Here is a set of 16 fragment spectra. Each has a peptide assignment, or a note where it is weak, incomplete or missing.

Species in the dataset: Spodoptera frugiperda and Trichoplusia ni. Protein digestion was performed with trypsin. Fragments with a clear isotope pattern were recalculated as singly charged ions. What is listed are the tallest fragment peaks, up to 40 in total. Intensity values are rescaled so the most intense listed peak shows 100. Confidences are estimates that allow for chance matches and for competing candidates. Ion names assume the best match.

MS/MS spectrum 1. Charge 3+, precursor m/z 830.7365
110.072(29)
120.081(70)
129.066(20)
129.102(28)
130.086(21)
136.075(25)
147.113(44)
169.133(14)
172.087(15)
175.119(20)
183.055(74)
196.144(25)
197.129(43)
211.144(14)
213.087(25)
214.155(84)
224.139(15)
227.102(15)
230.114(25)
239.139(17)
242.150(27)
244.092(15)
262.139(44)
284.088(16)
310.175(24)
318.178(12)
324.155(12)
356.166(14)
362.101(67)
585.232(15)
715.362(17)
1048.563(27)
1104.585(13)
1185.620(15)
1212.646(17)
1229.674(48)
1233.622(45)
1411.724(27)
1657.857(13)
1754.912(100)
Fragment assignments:
y1 147.113
y2 262.139
y9 1048.563
y10 1185.620
y14 1657.857
y15 1754.912
b2 242.150
y1-H2O 129.102
y1-NH3 130.086
b2-H2O 224.139
b3-NH3 356.166
b5-H2O 585.232
a2 214.155
int PE 227.102
int PPE 324.155
int MDD 362.101
imm. H 110.072
imm. F 120.081
Peptide: QIMDDMPPEFVHGVIQEFIDK at M+2 - 0.90
Mods: none
Matched intensity: 54%
Observed mass: 2489.188 Da (M+2 peak)
Order not fixed by the main ion series: Q1-I2, M3-M6, P8-V11, G13-I19

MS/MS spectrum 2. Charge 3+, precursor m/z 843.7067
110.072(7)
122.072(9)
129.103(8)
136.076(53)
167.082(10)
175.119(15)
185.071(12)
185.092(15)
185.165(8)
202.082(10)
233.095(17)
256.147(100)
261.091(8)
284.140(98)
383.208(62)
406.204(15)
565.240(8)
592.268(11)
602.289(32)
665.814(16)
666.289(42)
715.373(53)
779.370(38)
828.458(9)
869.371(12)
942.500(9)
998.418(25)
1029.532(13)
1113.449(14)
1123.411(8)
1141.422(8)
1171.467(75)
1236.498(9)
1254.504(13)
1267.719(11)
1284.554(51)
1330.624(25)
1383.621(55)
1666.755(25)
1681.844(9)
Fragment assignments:
y1 175.119
y4 565.240
y5 666.289
y6 779.370
b2 261.091
y5-CH4SO 602.289
y6-CH4SO 715.373
y7-CH4SO 828.458
y8-CH4SO 942.500
y9-CH4SO 1029.532
b10-H2O 1141.422
b11-H2O 1254.504
a2 233.095
imm. H 110.072
imm. Y 136.076
Peptide: EMENTQDHSSLYSNIITNEM(ox)R at M+1 - 0.90
Mods: oxidation on M20
Matched intensity: 32%
Observed mass: 2528.098 Da (M+1 peak)
Order not fixed by the main ion series: E1-M2, E3-I15, N18-M20

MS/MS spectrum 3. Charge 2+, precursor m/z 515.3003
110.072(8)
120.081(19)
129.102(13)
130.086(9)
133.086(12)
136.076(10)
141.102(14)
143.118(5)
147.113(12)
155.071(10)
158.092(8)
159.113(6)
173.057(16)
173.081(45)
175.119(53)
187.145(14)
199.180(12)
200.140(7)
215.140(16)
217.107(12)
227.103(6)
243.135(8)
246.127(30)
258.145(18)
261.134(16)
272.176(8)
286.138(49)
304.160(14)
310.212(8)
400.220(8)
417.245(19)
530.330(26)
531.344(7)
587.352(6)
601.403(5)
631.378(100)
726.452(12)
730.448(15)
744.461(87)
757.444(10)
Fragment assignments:
y1 175.119
y2 304.160
y3 417.245
y4 530.330
y5 631.378
y6 744.461
b2 173.057
b3 286.138
y1-NH3 158.092
y3-NH3 400.220
a3 258.145
int LT-CO 187.145
int LT 215.140
int IE 243.135
Peptide: DGLLTLIER - 0.99
Mods: none
Matched intensity: 58%
Protein's organism: Spodoptera frugiperda
Observed mass: 1028.586 Da
Order not fixed by the main ion series: D1-G2

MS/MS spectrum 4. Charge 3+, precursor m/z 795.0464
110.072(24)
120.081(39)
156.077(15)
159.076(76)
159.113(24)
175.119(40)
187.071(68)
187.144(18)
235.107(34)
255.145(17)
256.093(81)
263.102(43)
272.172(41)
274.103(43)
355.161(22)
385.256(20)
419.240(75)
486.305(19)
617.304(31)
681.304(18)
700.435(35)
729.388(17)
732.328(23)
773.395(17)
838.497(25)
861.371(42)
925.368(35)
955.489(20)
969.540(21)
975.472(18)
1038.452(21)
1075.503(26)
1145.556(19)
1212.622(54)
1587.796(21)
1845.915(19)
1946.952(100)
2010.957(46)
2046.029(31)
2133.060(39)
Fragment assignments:
y1 175.119
y2 272.172
y3 419.240
y5 681.304
y7 925.368
y8 1038.452
y16 2010.957
b2 187.071
b3 274.103
b7 729.388
b10 1145.556
b14 1587.796
y2-NH3 255.145
y5-CH4SO 617.304
y6-CH4SO 732.328
y7-CH4SO 861.371
y9-CH4SO 1075.503
y15-CH4SO 1845.915
y16-CH4SO 1946.952
y17-CH4SO 2046.029
y18-CH4SO 2133.060
b3-H2O 256.093
b4-H2O 355.161
a2 159.076
int DF-CO 235.107
int DF 263.102
imm. F 120.081
Peptide: DASVTVRPTW(diox)VTIEDM(ox)DFPR - 0.85
Mods: dioxidation on W10 and oxidation on M16
Matched intensity: 77%
Observed mass: 2382.117 Da
Order not fixed by the main ion series: D1-A2, T5-R7, P8-W10, V11-T12, M16-D17

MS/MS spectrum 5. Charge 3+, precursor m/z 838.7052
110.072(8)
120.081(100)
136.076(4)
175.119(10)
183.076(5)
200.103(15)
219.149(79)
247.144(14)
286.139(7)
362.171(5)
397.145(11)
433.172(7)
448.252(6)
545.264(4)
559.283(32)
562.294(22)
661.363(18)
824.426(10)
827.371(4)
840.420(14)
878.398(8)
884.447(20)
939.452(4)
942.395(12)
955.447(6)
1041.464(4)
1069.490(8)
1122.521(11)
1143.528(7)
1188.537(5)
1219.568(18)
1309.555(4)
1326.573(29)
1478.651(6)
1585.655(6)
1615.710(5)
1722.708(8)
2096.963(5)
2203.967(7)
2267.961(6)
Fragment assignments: none
Peptide: none found
Observed mass: 2513.094 Da

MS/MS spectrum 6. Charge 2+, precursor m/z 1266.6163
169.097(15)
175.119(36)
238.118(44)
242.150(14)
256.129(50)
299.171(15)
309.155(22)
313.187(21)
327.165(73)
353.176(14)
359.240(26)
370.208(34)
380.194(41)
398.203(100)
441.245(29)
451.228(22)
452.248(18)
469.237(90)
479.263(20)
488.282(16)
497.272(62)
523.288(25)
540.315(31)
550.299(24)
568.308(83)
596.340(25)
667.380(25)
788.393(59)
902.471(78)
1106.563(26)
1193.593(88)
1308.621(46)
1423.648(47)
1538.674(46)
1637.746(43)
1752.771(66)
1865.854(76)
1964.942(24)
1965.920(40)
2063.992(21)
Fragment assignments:
y1 175.119
y3 359.240
y4 488.282
y7 902.471
y9 1106.563
y10 1193.593
y11 1308.621
y12 1423.648
y13 1538.674
y14 1637.746
y15 1752.771
y16 1865.854
y18 2063.992
b2 169.097
b3 256.129
b4 327.165
b5 398.203
b6 469.237
b7 568.308
b8 667.380
y6-NH3 788.393
b3-H2O 238.118
b4-H2O 309.155
b5-H2O 380.194
b6-H2O 451.228
b7-H2O 550.299
a4 299.171
a5 370.208
a6 441.245
a7 540.315
int AAV 242.150
int AAAV 313.187
int PSAAAV 497.272
Peptide: APSAAAVVLDVDDDSGFPW(diox)VEALR - 0.85
Mods: dioxidation on W19
Matched intensity: 90%
Protein's organism: Spodoptera frugiperda
Observed mass: 2531.218 Da
Order not fixed by the main ion series: A1-P2, G16-F17, P18-V20, A22-L23

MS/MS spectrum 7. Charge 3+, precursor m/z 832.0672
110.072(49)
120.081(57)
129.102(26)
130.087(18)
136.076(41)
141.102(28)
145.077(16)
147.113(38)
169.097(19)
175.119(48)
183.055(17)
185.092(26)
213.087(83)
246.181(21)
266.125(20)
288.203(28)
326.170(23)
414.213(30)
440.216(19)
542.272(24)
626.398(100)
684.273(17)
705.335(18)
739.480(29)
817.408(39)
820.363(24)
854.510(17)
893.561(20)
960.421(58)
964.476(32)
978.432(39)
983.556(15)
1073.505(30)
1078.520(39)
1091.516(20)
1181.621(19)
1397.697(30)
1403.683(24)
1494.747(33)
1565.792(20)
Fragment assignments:
y1 147.113
y2 246.181
y7 817.408
y8 964.476
y9 1078.520
y12 1403.683
b3 414.213
b4 542.272
b5 705.335
b6 820.363
b8 978.432
b9 1091.516
y1-H2O 129.102
y1-NH3 130.087
b8-H2O 960.421
b9-H2O 1073.505
int PD-CO 185.092
int PD 213.087
int HQ 266.125
int LPD 326.170
int PDLN 440.216
imm. H 110.072
imm. F 120.081
imm. Y 136.076
Peptide: YLHQYDASLPDLNFNNDEVVK - 0.99
Mods: none
Matched intensity: 64%
Observed mass: 2493.180 Da
Order not fixed by the main ion series: Y1-H3, A7-S8, P10-L12, N15-V19

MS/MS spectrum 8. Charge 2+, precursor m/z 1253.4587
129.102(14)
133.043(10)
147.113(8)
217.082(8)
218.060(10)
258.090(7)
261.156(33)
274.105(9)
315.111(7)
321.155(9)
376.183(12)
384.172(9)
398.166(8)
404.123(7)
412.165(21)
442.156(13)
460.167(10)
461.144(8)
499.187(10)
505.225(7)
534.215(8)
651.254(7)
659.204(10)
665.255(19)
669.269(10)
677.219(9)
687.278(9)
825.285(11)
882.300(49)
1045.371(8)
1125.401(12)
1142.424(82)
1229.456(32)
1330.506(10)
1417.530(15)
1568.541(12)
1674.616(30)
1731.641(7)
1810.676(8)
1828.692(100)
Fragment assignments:
y1 147.113
y2 261.156
y3 376.183
y4 505.225
y5 665.255
y6 825.285
y7 882.300
y8 1045.371
y9 1142.424
y10 1229.456
y11 1330.506
y12 1417.530
y14 1674.616
y15 1731.641
y16 1828.692
b5 460.167
b7 677.219
y1-H2O 129.102
y9-NH3 1125.401
y16-H2O 1810.676
b5-H2O 442.156
b7-H2O 659.204
int SE 217.082
int GC(cam) 218.060
int C(cam)P 258.090
int ADS 274.105
int GC(cam)P 315.111
int C(cam)PGP 412.165
imm. C(cam) 133.043
Peptide: GADSEGC(cam)PGPC(cam)STSPYGC(cam)C(cam)EDNK at M+1 - 0.99
Mods: carbamidomethylation on C7, carbamidomethylation on C11, carbamidomethylation on C18 and carbamidomethylation on C19
Matched intensity: 86%
Observed mass: 2504.903 Da (M+1 peak)
Order not fixed by the main ion series: G1-E5, G6-C7, P10-C11

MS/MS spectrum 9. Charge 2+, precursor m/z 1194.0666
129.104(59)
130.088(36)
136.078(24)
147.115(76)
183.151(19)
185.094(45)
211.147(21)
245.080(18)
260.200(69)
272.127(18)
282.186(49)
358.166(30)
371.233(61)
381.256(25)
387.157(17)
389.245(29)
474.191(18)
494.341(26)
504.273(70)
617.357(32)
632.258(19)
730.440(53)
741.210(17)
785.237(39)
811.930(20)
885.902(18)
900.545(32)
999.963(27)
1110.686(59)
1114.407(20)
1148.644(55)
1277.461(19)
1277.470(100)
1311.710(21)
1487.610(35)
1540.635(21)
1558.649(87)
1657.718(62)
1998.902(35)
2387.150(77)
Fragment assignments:
y1 147.115
y2 260.200
y3 389.245
y4 504.273
y5 617.357
y6 730.440
y8 900.545
y10 1110.686
b11 1114.407
b12 1277.461
b14 1487.610
b15 1558.649
b16 1657.718
b19 1998.902
y1-H2O 129.104
y1-NH3 130.088
y3-H2O 371.233
b15-H2O 1540.635
p 2387.150
int PI-CO 183.151
int PI 211.147
int DE 245.080
int PIA 282.186
int IDE 358.166
int PIAV 381.256
int PIAVL 494.341
imm. Y 136.078
Peptide: AASDSGTDES(ph)LYPIAVLIDELK - 0.35; AASDSGTDESLY(ph)PIAVLIDELK - 0.20; AASDS(ph)GTDESLYPIAVLIDELK - 0.10; AAS(ph)DSGTDESLYPIAVLIDELK - 0.10
Observed mass: 2386.119 Da

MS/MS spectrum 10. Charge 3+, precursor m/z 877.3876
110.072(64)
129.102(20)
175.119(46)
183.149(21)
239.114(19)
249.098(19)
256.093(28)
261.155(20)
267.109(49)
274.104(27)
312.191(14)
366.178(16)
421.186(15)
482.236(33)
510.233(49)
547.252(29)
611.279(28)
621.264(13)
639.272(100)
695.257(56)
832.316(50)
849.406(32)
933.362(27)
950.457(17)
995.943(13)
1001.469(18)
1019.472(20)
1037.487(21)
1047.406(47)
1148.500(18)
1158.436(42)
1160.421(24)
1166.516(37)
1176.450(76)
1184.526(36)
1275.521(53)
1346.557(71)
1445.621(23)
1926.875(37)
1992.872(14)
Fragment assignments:
y3 261.155
y4 421.186
y6 695.257
y7 832.316
y8 933.362
y9 1047.406
y10 1176.450
y11 1275.521
y12 1346.557
y13 1445.621
y18++ 995.943
b3 274.104
b5 510.233
b6 639.272
b8 849.406
b9 950.457
b10 1037.487
b11 1184.526
y1-H2O 129.102
y10-H2O 1158.436
y18-CH4SO 1926.875
b3-H2O 256.093
b6-H2O 621.264
b10-H2O 1019.472
b11-H2O 1166.516
a5 482.236
a6 611.279
int TH 239.114
int HE-H2O 249.098
int HE 267.109
int PIT 312.191
int VHE 366.178
imm. H 110.072
Peptide: GTDVHEPITSM(ox)VAVENTHNC(cam)C(cam)GGK at M+1 - 0.99
Mods: oxidation on M11, carbamidomethylation on C20 and carbamidomethylation on C21
Matched intensity: 87%
Observed mass: 2629.141 Da (M+1 peak)
Order not fixed by the main ion series: G1-D3, V4-H5, P7-I8, N19-C20, G22-K24

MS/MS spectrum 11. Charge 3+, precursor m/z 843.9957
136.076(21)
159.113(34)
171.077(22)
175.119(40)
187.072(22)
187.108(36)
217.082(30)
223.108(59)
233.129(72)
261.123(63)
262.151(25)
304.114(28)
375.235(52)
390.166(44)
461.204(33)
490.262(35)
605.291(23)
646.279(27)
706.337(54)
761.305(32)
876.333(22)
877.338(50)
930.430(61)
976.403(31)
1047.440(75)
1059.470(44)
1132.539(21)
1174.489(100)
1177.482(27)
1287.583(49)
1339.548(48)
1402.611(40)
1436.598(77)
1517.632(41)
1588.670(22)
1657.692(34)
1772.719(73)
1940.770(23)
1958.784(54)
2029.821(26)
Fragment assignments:
y1 175.119
y2 262.151
y3 375.235
y4 490.262
y5 605.291
y6 706.337
y8 930.430
y9 1059.470
y10 1174.489
y11 1287.583
y12 1402.611
y13 1517.632
y14 1588.670
b2 187.108
y15-H3PO4 1657.692
y16-H3PO4 1772.719
y18-H3PO4 1958.784
y19-H3PO4 2029.821
a2 159.113
int DA 187.072
int TD 217.082
int STD 304.114
Peptide: VSTDAGEDS(ph)ADDLDESHTDDISR - 0.85; VST(ph)DAGEDSADDLDESHTDDISR - 0.05
Mods: phosphorylation on S9
Matched intensity: 55%
Observed mass: 2528.965 Da
Order not fixed by the main ion series: V1-S2, T3-S9, S16-H17

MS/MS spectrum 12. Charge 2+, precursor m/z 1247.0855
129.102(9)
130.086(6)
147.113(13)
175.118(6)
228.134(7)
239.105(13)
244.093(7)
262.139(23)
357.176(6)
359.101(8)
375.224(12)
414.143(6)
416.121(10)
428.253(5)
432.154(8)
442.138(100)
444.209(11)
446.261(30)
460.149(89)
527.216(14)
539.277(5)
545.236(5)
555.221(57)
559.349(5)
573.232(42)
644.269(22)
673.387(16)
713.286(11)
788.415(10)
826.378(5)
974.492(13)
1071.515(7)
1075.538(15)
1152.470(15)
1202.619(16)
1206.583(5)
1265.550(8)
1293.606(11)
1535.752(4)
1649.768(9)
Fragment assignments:
y1 147.113
y2 262.139
y3 375.224
y4 446.261
y5 559.349
y6 673.387
y7 788.415
y8 974.492
y9 1075.538
y10 1206.583
y11 1293.606
y13 1535.752
y14 1649.768
b3 359.101
b4 460.149
b5 573.232
b6 644.269
b10 1071.515
y1-H2O 129.102
y1-NH3 130.086
y4-H2O 428.253
b4-H2O 442.138
b5-H2O 555.221
b7-H2O 713.286
b8-H2O 826.378
a4 432.154
a5 545.236
int LN 228.134
int NLE 357.176
int NLES 444.209
Peptide: C(pyrocam)TNTLASLNLESMTWDNIALDK - 0.70
Observed mass: 2492.156 Da

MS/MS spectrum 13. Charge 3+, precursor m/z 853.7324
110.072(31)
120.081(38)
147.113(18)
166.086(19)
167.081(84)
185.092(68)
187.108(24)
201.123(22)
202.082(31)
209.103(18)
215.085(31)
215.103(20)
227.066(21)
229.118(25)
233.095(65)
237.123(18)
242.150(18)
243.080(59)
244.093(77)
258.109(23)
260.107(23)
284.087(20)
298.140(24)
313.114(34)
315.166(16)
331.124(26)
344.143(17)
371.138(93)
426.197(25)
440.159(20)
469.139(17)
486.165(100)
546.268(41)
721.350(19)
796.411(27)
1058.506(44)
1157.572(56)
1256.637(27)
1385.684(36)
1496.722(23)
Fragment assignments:
y1 166.086
y2 237.123
y5 546.268
y7 796.411
y9 1058.506
y10 1157.572
y11 1256.637
y12 1385.684
y13-NH3 1496.722
b2-H2O 243.080
b3-H2O 371.138
b4-H2O 486.165
a2 233.095
int DV-CO 187.108
int VE-CO 201.123
int SN 202.082
int HA 209.103
int DV 215.103
int VE 229.118
int LQ 242.150
int QD 244.093
int QE 258.109
int MQ 260.107
int ESN-H2O 313.114
int SNL 315.166
int ESN 331.124
int DVE 344.143
imm. H 110.072
imm. F 120.081
Peptide: EMQDVESNLQEVVFDHLHATAF - 0.90
Mods: none
Matched intensity: 75%
Observed mass: 2558.175 Da
Order not fixed by the main ion series: E1-Q10, F14-D15, H16-L17, H18-T20

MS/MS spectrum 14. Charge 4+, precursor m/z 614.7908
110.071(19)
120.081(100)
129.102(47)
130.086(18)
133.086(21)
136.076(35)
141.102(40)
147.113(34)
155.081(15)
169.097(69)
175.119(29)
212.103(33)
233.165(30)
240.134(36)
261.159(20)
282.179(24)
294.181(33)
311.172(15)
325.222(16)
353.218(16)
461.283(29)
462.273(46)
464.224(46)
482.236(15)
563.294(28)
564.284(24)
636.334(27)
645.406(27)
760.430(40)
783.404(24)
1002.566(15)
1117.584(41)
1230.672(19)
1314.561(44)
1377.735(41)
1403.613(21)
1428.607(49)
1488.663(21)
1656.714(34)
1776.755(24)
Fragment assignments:
y1 147.113
y2 294.181
y4 462.273
y6 636.334
y7 783.404
y13 1488.663
b5 482.236
y1-H2O 129.102
y1-NH3 130.086
b5-H2O 464.224
b6-H2O 563.294
b13-NH3 1314.561
b14-NH3 1428.607
b16-NH3 1656.714
int AP-CO 141.102
int AP 169.097
int PN 212.103
int AAP 240.134
int PNV 311.172
imm. F 120.081
Peptide: QAAPNVVSSNPLDNLDFSSPAFK with a calcium ion in place of two protons (+37.947 Da); the site is not settled - 0.40
Observed mass: 2455.134 Da

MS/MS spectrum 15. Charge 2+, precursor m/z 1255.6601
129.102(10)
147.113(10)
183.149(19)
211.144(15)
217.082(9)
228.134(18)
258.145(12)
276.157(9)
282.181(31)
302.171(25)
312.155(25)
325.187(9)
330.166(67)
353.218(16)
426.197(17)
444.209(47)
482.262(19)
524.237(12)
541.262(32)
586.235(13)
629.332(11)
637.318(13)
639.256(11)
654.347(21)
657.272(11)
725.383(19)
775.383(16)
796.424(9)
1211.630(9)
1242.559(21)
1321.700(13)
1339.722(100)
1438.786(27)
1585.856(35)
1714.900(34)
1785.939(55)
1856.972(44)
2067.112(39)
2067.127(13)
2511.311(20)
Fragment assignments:
y1 147.113
y2 276.157
y7 775.383
y12 1339.722
y13 1438.786
y14 1585.856
y15 1714.900
y16 1785.939
y17 1856.972
y19 2067.112
b2 217.082
b3 330.166
b4 444.209
b5 541.262
b6 654.347
b7 725.383
b8 796.424
y1-H2O 129.102
y2-H2O 258.145
y12-H2O 1321.700
b3-H2O 312.155
b4-H2O 426.197
b5-NH3 524.237
b6-NH3 637.318
a3 302.171
int PL-CO 183.149
int PL 211.144
int LN 228.134
int PLA 282.181
int LNP 325.187
int PLAA 353.218
int PLAAE 482.262
int PLAAEF 629.332
Peptide: (fo)-STLNPLAAEFVPTRPLPTATEEK - 0.90
Mods: formylation on the N-terminus
Matched intensity: 89%
Observed mass: 2509.306 Da
Order not fixed by the main ion series: S1-T2, P12-L16, P17-E21

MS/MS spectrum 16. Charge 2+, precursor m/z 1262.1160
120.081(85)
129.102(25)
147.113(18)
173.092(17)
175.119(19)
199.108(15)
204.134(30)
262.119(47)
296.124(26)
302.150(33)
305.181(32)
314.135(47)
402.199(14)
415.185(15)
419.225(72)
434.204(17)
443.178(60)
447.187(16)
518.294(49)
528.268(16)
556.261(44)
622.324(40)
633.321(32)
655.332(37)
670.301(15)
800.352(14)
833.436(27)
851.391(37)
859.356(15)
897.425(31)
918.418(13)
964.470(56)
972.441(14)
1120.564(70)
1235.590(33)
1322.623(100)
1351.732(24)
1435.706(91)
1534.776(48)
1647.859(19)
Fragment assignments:
y1 147.113
y2 204.134
y3 305.181
y4 419.225
y5 518.294
y6 633.321
y7 851.391
y8 964.470
y10 1120.564
y11 1235.590
y12 1322.623
y13 1435.706
y14 1534.776
y15 1647.859
b2 173.092
b4 434.204
y1-H2O 129.102
y4-NH3 402.199
b3-H2O 302.150
int PT 199.108
int FN 262.119
int PTD-H2O 296.124
int PTD 314.135
int PTDE 443.178
int LW(diox)D 447.187
int PTDEL 556.261
int PTDELV 655.332
imm. F 120.081
Peptide: ATFNPTDELVLSDGVLW(diox)DVNTGK - 0.90
Mods: dioxidation on W17
Matched intensity: 83%
Observed mass: 2522.217 Da
Order not fixed by the main ion series: A1-T2, F3-N4, P5-E8, G14-V15